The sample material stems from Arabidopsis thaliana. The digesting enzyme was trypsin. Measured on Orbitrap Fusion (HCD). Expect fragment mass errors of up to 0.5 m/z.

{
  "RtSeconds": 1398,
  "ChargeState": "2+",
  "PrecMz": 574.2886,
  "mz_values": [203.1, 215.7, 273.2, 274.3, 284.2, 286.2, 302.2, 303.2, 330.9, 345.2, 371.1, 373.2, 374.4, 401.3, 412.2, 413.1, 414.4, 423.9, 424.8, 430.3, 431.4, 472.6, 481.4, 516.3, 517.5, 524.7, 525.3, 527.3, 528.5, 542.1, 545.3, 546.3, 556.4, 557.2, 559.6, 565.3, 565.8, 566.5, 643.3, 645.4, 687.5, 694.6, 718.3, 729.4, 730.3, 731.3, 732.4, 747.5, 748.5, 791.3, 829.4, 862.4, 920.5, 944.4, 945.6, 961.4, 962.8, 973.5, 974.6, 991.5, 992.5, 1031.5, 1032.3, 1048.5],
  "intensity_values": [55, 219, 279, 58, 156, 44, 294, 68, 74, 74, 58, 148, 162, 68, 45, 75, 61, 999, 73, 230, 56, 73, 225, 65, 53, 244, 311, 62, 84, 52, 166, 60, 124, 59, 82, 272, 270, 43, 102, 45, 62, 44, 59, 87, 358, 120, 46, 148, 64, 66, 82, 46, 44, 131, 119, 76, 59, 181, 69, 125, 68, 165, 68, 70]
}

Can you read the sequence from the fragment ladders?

Precursor at m/z 574.2886 and 2+, hence neutral mass 1146.563 Da.

y ladder (C-terminus first), start = water + proton (19.018):
y? 430.3: +411.3 = a gap, not read here
y? 545.3: +115.0 = D
y? 747.5: +202.2 = possibly A + M, or C + V, or D + S, or T + T
y? 961.4: +213.9 = possibly D + V, or L/I + T
y? 1048.5: +87.1 = S
Interval from the last y ion to the full peptide (MH+): 99.1 = V

b series, reading in from the N-terminus, initial value a proton (1.007):
b? 302.2: +301.2 = possibly D + W
b? 401.3: +99.1 = V
b? 718.3: +317.0 = possibly M + W
b? 973.5: +255.2 = possibly R + V
From the end of the b ladder to the whole peptide (MH+, less water): 156.1 = R

Joining the ladders at b 302.2 and y 961.4: 115.0 = D

Sequence with mass gaps: VSDV[gap 202.2]D[gap 255.2]R.

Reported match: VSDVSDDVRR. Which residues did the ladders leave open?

SD accounts for the 202.2 gap (calc. 202.059).
VR accounts for the 255.2 gap (calc. 255.170).
Total: 1146.563 Da calculated, 1146.563 Da from the precursor.

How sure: 0.99
Interpreted peaks: 284.2 -> b3-H2O, 302.2 -> b3, 373.2 -> a4, 374.4 -> y6^2, 401.3 -> b4, 412.2 -> y3-H2O, 423.9 -> y7^2, 430.3 -> y3, 431.4 -> y3 13C, 481.4 -> y8^2, 527.3 -> y4-H2O, 545.3 -> y4, 546.3 -> y4 13C, 565.3 -> precursor-H2O^2, 643.3 -> y5-NH3, 718.3 -> b7, 729.4 -> y6-H2O, 730.3 -> y6-NH3, 731.3 -> y6-NH3 13C, 747.5 -> y6, 748.5 -> y6 13C, 829.4 -> y7-NH3, 944.4 -> y8-NH3, 961.4 -> y8, 973.5 -> b9, 974.6 -> b9 13C, 1031.5 -> y9-NH3, 1032.3 -> y9-NH3 13C, 1048.5 -> y9